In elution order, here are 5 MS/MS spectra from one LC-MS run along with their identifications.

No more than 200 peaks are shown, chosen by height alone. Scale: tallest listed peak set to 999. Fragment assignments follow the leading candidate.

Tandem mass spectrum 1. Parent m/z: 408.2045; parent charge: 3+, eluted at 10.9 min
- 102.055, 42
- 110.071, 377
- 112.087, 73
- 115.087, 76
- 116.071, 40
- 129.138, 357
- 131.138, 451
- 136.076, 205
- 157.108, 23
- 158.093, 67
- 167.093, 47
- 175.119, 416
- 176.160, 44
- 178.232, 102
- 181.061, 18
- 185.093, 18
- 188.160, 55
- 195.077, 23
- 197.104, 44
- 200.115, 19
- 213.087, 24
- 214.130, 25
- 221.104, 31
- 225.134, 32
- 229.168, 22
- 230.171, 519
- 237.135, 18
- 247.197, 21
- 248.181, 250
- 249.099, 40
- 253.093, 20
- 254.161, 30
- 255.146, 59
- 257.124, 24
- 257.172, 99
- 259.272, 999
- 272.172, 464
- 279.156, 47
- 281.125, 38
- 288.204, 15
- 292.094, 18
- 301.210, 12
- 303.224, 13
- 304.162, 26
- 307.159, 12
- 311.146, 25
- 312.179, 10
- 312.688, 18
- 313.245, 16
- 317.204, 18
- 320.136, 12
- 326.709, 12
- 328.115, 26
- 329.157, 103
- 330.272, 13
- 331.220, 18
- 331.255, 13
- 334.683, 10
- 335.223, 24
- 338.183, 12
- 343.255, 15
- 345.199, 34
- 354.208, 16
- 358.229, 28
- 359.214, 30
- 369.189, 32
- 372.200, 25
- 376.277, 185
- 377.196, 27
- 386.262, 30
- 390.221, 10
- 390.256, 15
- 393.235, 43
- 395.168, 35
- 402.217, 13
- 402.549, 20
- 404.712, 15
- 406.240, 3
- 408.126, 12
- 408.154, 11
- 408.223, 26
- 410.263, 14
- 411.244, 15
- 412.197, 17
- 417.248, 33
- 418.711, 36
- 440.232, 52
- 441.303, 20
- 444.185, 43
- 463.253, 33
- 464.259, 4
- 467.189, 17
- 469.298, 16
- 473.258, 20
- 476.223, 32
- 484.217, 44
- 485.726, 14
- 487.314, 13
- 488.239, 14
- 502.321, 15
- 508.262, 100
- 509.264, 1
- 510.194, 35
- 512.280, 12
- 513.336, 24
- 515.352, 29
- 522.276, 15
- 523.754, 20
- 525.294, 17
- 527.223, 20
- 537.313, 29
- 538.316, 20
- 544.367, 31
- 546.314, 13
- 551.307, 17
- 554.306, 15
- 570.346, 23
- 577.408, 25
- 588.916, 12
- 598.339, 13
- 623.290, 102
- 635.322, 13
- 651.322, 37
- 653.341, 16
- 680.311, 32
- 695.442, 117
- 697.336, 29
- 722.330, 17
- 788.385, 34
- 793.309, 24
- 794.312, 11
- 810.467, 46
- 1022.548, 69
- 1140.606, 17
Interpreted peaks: y1+ at 175.119, y2+ at 272.172, b1+ at 393.235, b2+ at 508.262, b3+ at 623.290, b4+ at 680.311, b5++ at 418.711, b6++ at 476.223, y1-H2O+ at 157.108, y1-NH3+ at 158.093, y2-H2O+ at 254.161, y2-NH3+ at 255.146, y3-H2O+ at 369.189, y4-H2O+ at 525.294, y6-H2O+ at 697.336, int. DGR at 329.157, int. DDGR at 444.185, imm R-NH3 at 112.087, imm Y at 136.076, whole tag at 230.171, tag reporter at 129.138, tag reporter at 131.138, b2+ M+1 at 509.264
Peptide: (tmt)-YDDGRDPR
Chance of being right: 99%
Alternative assignments: none found

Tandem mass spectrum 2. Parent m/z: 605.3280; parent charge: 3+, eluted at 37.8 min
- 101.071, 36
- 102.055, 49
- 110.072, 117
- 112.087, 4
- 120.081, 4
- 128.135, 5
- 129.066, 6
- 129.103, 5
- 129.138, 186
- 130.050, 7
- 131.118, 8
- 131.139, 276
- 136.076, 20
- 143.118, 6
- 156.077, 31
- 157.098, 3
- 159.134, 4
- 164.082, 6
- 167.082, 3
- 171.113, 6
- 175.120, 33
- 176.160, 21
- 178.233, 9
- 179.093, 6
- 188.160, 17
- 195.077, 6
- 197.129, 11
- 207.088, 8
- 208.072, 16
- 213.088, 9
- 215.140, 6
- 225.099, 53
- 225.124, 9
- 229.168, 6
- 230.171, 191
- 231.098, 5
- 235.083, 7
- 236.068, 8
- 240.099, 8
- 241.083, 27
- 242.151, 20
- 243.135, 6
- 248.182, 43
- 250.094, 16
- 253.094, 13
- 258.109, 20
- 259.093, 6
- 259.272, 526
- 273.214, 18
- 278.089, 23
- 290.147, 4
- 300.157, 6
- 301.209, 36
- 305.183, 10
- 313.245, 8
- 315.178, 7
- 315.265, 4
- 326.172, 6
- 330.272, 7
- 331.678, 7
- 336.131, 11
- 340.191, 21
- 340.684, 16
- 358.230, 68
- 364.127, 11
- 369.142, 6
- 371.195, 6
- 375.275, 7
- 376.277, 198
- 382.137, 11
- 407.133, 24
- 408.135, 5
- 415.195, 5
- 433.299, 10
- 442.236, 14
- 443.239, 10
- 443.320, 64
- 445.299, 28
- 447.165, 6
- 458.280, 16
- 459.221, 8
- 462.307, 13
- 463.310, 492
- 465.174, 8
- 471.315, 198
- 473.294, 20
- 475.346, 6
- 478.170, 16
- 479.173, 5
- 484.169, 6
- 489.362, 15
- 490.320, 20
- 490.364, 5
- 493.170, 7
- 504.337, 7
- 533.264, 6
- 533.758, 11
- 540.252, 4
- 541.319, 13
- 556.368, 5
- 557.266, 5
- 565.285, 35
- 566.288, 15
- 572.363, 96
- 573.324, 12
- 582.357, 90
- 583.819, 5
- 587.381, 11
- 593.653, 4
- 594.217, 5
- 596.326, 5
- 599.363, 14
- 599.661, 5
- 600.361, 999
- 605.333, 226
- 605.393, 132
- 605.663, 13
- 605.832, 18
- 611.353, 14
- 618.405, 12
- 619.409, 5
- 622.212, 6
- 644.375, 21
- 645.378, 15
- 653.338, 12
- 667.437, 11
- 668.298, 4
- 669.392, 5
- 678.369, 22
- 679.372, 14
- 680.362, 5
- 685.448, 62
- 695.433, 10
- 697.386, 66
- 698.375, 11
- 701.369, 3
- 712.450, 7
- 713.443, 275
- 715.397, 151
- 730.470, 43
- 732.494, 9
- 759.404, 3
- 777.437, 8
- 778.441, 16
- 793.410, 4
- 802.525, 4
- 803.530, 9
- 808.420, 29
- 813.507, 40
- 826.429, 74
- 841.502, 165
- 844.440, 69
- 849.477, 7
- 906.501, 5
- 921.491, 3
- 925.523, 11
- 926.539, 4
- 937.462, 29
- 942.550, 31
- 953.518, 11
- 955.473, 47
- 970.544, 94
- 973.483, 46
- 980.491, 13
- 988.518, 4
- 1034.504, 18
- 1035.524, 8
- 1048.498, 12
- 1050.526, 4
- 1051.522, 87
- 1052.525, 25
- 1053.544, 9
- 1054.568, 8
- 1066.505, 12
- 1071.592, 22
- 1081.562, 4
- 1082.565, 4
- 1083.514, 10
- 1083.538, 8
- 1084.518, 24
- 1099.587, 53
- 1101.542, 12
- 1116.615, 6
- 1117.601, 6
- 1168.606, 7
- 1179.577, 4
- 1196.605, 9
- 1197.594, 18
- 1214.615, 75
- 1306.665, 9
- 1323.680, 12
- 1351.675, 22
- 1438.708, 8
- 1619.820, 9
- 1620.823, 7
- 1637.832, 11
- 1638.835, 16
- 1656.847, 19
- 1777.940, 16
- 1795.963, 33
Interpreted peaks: y1+ at 376.277, y2+ at 463.310, y4+ at 715.397, y5+ at 844.440, y6+ at 973.483, y7+ at 1101.542, b1+ at 301.209, b2+ at 358.230, b3+ at 471.315, b4+ at 600.361, b5+ at 713.443, b6+ at 841.502, b7+ at 970.544, b8+ at 1099.587, b9+ at 1214.615, b10+ at 1351.675, b11+ at 1438.708, y2-H2O+ at 445.299, y3-H2O+ at 582.357, y4-H2O+ at 697.386, y4-NH3+ at 698.375, y5-H2O+ at 826.429, y6-H2O+ at 955.473, y7-H2O+ at 1083.538, y7-NH3+ at 1084.518, b5-H2O+ at 695.433, b7-NH3+ at 953.518, b8-NH3+ at 1082.565, b9-H2O+ at 1196.605, b9-NH3+ at 1197.594, a1+ at 273.214, a3+ at 443.320, a4+ at 572.363, a5+ at 685.448, a6+ at 813.507, a7+ at 942.550, a8+ at 1071.592, a10+ at 1323.680, precursor-NH3+++ at 599.661, precursor+++ at 605.333, int. GL-CO at 143.118, int. GL at 171.113, int. HS-H2O at 207.088, int. LE-CO at 215.140, int. HS at 225.099, int. LE-H2O at 225.124, int. EE-CO at 231.098, int. QE-H2O at 240.099, int. EE-H2O at 241.083, int. LQ at 242.151, int. LE at 243.135, int. DH at 253.094, int. QE at 258.109, int. EE at 259.093, int. GLE at 300.157, int. EDH-H2O at 364.127, int. ELQ at 371.195, int. EDH at 382.137, imm Q at 101.071, imm E at 102.055, imm H at 110.072, whole tag at 230.171, tag reporter at 128.135, tag reporter at 129.138, tag reporter at 131.139, precursor+++ M+1 at 605.663
Peptide: (tmt)-AGLELQEEDHSK(tmt)
Chance of being right: 99%
Alternative assignments: none found

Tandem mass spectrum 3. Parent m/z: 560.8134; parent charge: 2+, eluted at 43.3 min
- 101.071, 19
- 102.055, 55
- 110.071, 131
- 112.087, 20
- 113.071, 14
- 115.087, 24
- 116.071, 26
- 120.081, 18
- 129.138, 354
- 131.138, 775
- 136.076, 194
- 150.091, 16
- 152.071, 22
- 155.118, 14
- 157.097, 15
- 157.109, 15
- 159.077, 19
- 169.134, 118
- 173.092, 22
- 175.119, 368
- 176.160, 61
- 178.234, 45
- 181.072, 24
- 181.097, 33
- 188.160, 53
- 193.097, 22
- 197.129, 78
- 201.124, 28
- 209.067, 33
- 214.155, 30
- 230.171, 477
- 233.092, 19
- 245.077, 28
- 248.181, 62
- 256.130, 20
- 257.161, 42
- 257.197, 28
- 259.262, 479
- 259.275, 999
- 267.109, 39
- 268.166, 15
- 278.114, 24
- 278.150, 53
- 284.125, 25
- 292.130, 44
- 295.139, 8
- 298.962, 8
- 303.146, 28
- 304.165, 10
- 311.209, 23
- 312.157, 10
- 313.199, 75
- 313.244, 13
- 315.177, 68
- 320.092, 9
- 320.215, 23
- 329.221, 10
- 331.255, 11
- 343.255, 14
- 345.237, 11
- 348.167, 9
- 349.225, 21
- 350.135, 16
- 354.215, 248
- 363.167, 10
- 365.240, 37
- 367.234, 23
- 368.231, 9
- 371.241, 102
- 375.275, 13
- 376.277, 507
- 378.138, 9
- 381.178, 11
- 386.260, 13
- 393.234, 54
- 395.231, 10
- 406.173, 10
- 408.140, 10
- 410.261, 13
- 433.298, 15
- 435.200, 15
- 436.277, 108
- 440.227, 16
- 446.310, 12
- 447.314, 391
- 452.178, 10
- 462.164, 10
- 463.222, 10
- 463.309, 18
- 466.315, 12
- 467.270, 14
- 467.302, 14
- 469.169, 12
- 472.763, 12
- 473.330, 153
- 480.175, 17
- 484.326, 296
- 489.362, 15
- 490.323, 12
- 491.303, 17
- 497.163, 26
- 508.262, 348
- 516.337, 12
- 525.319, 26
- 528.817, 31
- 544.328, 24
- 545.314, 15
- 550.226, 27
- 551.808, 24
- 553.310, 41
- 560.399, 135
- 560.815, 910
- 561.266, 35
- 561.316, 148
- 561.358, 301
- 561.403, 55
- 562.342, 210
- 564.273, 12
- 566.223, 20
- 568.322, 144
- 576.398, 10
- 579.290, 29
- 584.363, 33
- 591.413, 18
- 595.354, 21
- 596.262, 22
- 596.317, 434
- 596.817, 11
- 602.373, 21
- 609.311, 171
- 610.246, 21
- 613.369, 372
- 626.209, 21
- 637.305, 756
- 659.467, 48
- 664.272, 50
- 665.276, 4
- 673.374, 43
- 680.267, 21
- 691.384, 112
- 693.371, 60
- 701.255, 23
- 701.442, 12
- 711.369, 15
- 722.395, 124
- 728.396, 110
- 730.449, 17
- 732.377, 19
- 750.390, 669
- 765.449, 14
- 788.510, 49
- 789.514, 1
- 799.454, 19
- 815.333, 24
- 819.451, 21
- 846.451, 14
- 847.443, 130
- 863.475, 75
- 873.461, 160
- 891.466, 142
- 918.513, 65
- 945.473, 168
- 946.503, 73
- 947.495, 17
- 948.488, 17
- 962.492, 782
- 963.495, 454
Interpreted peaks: y1+ at 175.119, y3+ at 371.241, y4+ at 484.326, y5+ at 613.369, y6+ at 728.396, b1+ at 393.234, b2+ at 508.262, b3+ at 637.305, b4+ at 750.390, b5+ at 847.443, b6+ at 946.503, y1-H2O+ at 157.109, y2-NH3+ at 257.161, y3-NH3+ at 354.215, y4-H2O+ at 466.315, y4-NH3+ at 467.302, y5-H2O+ at 595.354, y6-NH3+ at 711.369, b4-H2O+ at 732.377, a1+ at 365.240, a3+ at 609.311, a4+ at 722.395, a5+ at 819.451, a6+ at 918.513, precursor-H2O++ at 551.808, precursor++ at 560.815, imm E at 102.055, imm R-NH3 at 112.087, imm Y at 136.076, whole tag at 230.171, tag reporter at 129.138, tag reporter at 131.138, precursor++ M+1 at 561.316
Peptide: (tmt)-YDELPVR
Chance of being right: 99%
Alternative assignments: none found

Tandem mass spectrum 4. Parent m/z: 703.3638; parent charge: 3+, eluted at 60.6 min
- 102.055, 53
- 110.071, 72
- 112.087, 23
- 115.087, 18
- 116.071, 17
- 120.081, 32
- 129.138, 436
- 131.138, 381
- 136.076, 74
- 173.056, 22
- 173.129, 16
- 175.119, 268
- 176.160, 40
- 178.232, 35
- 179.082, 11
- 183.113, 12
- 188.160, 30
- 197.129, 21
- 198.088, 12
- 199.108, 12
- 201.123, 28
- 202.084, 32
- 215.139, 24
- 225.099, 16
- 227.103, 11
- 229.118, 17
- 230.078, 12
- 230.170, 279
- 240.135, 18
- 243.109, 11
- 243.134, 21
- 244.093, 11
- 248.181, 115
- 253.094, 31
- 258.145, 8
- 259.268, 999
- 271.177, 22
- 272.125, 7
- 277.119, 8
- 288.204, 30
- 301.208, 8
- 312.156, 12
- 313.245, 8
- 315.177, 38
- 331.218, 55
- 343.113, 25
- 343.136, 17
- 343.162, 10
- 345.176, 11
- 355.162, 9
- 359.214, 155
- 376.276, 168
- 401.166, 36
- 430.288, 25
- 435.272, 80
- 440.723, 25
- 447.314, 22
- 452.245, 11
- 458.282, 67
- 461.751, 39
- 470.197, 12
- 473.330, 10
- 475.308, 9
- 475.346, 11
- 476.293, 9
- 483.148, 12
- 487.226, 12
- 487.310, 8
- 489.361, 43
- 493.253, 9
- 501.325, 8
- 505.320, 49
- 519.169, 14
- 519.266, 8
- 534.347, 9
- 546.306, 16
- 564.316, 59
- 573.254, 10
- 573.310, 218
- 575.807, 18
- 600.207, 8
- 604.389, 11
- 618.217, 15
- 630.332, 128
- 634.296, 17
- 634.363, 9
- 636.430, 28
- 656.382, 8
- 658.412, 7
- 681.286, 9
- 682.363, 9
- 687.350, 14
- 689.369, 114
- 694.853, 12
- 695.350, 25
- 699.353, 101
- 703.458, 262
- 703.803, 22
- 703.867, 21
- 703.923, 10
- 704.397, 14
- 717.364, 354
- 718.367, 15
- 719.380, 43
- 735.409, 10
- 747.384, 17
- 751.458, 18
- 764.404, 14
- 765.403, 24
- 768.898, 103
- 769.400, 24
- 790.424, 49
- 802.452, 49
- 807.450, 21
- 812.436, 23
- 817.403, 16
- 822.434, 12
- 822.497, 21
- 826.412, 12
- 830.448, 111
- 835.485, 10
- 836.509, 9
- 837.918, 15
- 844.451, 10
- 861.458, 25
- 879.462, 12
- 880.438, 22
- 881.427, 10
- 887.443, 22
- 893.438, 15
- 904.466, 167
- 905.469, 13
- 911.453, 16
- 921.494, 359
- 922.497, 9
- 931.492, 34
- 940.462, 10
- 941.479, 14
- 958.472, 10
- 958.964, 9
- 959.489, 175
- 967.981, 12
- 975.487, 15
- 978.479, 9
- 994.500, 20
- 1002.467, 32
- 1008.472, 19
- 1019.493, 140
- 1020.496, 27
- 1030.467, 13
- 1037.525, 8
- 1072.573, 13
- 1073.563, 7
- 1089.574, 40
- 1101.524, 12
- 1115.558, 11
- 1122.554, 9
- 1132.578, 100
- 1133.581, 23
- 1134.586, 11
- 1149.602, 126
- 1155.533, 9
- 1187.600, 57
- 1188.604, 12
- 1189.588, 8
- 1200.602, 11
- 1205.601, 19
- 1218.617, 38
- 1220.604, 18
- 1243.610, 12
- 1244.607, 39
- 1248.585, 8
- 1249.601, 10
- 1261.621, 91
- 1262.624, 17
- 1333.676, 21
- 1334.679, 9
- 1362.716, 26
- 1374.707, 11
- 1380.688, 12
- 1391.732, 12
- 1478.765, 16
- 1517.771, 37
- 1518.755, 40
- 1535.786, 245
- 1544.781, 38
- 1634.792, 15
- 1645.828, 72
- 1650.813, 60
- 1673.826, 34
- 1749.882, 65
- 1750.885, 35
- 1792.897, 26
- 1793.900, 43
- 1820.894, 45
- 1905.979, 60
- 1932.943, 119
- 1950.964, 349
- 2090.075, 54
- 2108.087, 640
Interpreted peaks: y1+ at 175.119, y2+ at 288.204, y3+ at 435.272, y4+ at 564.316, y6+ at 807.450, y7+ at 921.494, y9+ at 1149.602, y11+ at 1391.732, y12+ at 1478.765, y13+ at 1535.786, y14+ at 1650.813, y15+ at 1749.882, b1+ at 359.214, b2+ at 458.282, b3+ at 573.310, b4+ at 630.332, b5+ at 717.364, b6+ at 830.448, b7+ at 959.489, b8+ at 1072.573, b9+ at 1187.600, b12+ at 1544.781, b13+ at 1673.826, b14+ at 1820.894, y2-NH3+ at 271.177, y4-H2O+ at 546.306, y6-NH3+ at 790.424, y7-NH3+ at 904.466, y7-H2O++ at 452.245, y8-NH3+ at 1019.493, y9-NH3+ at 1132.578, y10-NH3+ at 1261.621, y11-NH3+ at 1374.707, y13-H2O+ at 1517.771, y13-NH3+ at 1518.755, y14-NH3++ at 817.403, b5-H2O+ at 699.353, b6-H2O+ at 812.436, b7-H2O+ at 941.479, a1+ at 331.218, a2+ at 430.288, a5+ at 689.369, a6+ at 802.452, a7+ at 931.492, a13+ at 1645.828, a14+ at 1792.897, precursor+ at 2108.087, int. DG at 173.056, int. SI-CO at 173.129, int. SI-H2O at 183.113, int. SI at 201.123, int. NS at 202.084, int. IE-CO at 215.139, int. LD at 229.118, int. DN at 230.078, int. GSI-H2O at 240.135, int. IE at 243.134, int. GSI at 258.145, int. VDG at 272.125, int. EF at 277.119, int. LDN at 343.162, int. NSRE at 487.226, imm E at 102.055, imm R-NH3 at 112.087, imm F at 120.081, whole tag at 230.170, tag reporter at 129.138, tag reporter at 131.138, b5+ M+1 at 718.367, y7-NH3+ M+1 at 905.469, y7+ M+1 at 922.497, y8-NH3+ M+1 at 1020.496, y9-NH3+ M+1 at 1133.581, y9-NH3+ M+2 at 1134.586, b9+ M+1 at 1188.604, y10-NH3+ M+1 at 1262.624, y15+ M+1 at 1750.885, a14+ M+1 at 1793.900
Peptide: (tmt)-EVDGSIELDNSREFLR
Chance of being right: 99%
Alternative assignments: none found

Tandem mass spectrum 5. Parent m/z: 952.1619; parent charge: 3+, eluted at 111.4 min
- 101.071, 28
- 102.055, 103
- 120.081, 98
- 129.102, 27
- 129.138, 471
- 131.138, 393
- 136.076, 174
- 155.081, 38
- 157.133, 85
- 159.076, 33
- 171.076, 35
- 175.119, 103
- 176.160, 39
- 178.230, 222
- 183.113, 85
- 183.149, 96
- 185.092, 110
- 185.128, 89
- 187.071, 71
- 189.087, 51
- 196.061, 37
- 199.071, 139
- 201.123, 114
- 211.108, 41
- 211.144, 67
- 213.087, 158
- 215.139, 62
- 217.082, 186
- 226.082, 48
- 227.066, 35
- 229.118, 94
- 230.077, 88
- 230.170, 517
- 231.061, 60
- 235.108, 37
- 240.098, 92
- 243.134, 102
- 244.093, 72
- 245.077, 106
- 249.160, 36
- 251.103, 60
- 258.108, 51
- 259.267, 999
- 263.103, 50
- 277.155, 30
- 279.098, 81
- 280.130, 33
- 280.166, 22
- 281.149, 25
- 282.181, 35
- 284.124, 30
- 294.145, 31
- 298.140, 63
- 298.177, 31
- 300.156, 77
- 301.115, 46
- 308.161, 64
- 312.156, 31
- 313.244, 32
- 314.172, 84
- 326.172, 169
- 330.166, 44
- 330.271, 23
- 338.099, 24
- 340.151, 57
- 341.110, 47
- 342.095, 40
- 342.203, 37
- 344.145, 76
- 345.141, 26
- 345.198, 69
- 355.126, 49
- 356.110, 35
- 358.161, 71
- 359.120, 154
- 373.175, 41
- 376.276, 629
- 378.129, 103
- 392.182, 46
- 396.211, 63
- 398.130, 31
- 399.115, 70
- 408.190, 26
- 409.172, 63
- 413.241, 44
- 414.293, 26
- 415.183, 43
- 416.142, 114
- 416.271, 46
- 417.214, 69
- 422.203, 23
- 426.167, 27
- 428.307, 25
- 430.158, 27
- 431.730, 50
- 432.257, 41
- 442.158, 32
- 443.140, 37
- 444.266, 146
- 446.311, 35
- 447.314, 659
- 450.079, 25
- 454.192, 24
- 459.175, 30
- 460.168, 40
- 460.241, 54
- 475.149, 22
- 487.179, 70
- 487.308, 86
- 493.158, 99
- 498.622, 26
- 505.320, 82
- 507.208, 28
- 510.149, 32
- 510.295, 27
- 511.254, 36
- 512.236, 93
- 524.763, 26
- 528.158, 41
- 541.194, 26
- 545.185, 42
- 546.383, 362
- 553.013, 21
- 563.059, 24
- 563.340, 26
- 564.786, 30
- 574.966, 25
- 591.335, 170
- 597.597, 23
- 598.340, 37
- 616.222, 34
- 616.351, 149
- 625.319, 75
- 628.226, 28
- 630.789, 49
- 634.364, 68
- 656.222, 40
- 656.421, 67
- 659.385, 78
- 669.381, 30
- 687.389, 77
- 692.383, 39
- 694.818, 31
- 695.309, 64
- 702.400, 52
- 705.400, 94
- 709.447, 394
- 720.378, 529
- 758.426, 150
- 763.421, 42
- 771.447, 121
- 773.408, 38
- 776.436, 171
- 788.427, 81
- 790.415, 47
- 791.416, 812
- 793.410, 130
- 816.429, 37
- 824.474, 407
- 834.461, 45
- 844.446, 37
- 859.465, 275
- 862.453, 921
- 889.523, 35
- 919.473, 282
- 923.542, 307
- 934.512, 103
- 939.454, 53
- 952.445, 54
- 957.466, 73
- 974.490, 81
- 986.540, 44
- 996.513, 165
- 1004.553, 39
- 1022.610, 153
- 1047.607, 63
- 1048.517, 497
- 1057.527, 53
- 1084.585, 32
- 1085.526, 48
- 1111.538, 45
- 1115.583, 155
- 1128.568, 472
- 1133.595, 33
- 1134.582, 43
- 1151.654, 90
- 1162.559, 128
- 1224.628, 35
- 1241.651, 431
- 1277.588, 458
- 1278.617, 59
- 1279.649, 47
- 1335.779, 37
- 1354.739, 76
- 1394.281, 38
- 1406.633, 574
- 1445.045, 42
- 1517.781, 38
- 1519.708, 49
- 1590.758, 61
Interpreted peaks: y1+ at 376.276, y2+ at 447.314, y3+ at 546.383, y4+ at 709.447, y5+ at 824.474, y6+ at 923.542, y7+ at 1022.610, y8+ at 1151.654, y10+ at 1335.779, b1+ at 345.198, b2+ at 444.266, b3+ at 591.335, b4+ at 720.378, b5+ at 791.416, b6+ at 862.453, b7+ at 919.473, b8+ at 1048.517, b9+ at 1162.559, b10+ at 1277.588, b11+ at 1406.633, b12+ at 1519.708, b13+ at 1590.758, y10-H2O++ at 659.385, b5-H2O+ at 773.408, b6-H2O+ at 844.446, a2+ at 416.271, a3+ at 563.340, a4+ at 692.383, a5+ at 763.421, a6+ at 834.461, int. IA-CO at 157.133, int. GE-CO at 159.076, int. IA at 185.128, int. GE at 187.071, int. EV-CO at 201.123, int. EV-H2O at 211.108, int. EI-CO at 215.139, int. DE-CO at 217.082, int. EN-H2O at 226.082, int. DE-H2O at 227.066, int. EV at 229.118, int. ND at 230.077, int. AGE-H2O at 240.098, int. EI at 243.134, int. EN at 244.093, int. DE at 245.077, int. DY-CO at 251.103, int. AGE at 258.108, int. DY at 279.098, int. GEN at 301.115, int. EIA at 314.172, int. DEI-H2O at 340.151, int. END-H2O at 341.110, int. LEV at 342.203, int. DEI at 358.161, int. END at 359.120, int. ALEV at 413.241, int. GEND at 416.142, imm E at 102.055, imm F at 120.081, imm Y at 136.076, whole tag at 230.170, tag reporter at 129.138, tag reporter at 131.138
Peptide: (tmt)-DVFEAAGENDEIALEVVDYVAK(tmt)
Chance of being right: 99%
Alternative assignments: none found

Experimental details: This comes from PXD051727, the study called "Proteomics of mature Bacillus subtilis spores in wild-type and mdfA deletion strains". Organism(s): Bacillus subtilis PY79. Recorded for this sample: strain: PY79; material: mature spores; extract: high pH reversed-phase peptide fraction; fraction: 1. Digestion: trypsin. Data acquired on Orbitrap Fusion.